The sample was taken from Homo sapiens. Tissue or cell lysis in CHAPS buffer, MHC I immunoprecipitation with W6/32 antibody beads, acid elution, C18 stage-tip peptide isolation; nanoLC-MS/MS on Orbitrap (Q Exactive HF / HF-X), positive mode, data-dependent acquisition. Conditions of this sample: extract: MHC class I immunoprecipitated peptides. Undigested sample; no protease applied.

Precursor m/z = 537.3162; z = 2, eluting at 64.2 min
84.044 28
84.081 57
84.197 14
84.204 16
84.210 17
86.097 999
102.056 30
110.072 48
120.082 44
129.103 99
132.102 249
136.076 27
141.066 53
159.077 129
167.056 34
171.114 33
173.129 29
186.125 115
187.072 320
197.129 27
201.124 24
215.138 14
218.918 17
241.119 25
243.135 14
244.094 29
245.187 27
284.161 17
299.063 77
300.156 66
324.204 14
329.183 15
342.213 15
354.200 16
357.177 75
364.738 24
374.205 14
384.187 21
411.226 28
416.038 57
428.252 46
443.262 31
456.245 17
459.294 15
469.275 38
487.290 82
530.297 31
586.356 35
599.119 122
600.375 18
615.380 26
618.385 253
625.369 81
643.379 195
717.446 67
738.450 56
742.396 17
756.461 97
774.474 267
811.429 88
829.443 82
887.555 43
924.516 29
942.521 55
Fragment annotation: 132.102 is y1 +I, 245.187 is y2 +I, 618.385 is y6, 717.446 is y7 +V, 774.474 is y8 +G, 887.555 is y9 +L, 187.072 is b2 +GE, 300.156 is b3 +L, 357.177 is b4 +G, 456.245 is b5 +V, 829.443 is b9, 942.521 is b10 +I, 600.375 is y6-18, 756.461 is y8-18, 811.429 is b9-18, 924.516 is b10-18, 159.077 is a2, 329.183 is a4, 428.252 is a5, 171.114 is internal LG, 173.129 is internal SI-28, 186.125 is internal GK, 201.124 is internal SI, 215.138 is internal EL-28, 243.135 is internal EL, 342.213 is internal GVGK, 374.205 is internal GKTS, 84.044 is imm. E-18, 84.081 is imm. K-17, 86.097 is imm. L/I, 102.056 is imm. E
Assignment: GELGVGKTSII [99%]
Formula: C47H84N12O16; Precursor mass error: +4.7 ppm; Share of listed intensity explained: 70%; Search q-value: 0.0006; Protein match: Ras-related protein Rab-32 (RAB32, Q13637); Species: Homo sapiens; Measured neutral mass: 1072.618 Da